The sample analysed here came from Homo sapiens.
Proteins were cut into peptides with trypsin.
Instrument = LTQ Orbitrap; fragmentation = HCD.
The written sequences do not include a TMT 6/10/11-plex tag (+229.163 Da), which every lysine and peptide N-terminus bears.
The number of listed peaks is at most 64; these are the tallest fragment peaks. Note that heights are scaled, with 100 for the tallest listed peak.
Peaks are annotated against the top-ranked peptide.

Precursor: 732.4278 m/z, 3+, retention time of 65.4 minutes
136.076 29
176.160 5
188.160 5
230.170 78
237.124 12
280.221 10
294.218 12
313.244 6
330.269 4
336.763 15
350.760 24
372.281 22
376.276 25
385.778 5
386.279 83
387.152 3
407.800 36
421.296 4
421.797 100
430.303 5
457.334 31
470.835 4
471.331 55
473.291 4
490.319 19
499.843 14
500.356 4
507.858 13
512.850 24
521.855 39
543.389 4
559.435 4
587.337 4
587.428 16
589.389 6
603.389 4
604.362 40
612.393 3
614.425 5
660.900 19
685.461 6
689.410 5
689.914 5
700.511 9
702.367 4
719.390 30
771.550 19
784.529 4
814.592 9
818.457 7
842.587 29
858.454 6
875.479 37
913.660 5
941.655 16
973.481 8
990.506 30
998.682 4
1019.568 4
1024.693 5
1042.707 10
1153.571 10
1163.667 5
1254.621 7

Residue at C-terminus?
K = lysine.

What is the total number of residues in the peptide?
Residues: 14.

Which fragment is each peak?
136.076 -> Y immonium, 230.170 -> whole tag, 294.218 -> b1++, 350.760 -> b2++, 376.276 -> y1, 386.279 -> b3++, 387.152 -> internal N[Deamidated]GVD, 421.797 -> b4++, 471.331 -> b5++, 473.291 -> y2-NH3, 490.319 -> y2, 512.850 -> b6-H2O++, 521.855 -> b6++, 559.435 -> a1, 587.337 -> y3-NH3, 587.428 -> b1, 603.389 -> b7++, 604.362 -> y3, 660.900 -> b8++, 689.410 -> b9++, 689.914 -> b9++ M+1, 700.511 -> b2, 702.367 -> y4-NH3, 719.390 -> y4, 771.550 -> b3, 814.592 -> a4, 818.457 -> y5, 842.587 -> b4, 858.454 -> y6-NH3, 875.479 -> y6, 913.660 -> a5, 941.655 -> b5, 973.481 -> y7-NH3, 990.506 -> y7, 1024.693 -> b6-H2O, 1042.707 -> b6, 1153.571 -> y8, 1254.621 -> y9

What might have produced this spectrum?
KLAAVTYN[Deamidated]GVDNNK
Posterior probability: 99%
Close rivals: none

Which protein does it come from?
Septin-7 (SEPTIN7, Q16181), residues 313 to 326.

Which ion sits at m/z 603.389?
Peak at m/z 603.389, assigned b7++: the first 7 residues (KLAAVTY), charge 2+.

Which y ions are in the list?
y1, y2, y3, y4, y5, y6, y7, y8 and y9.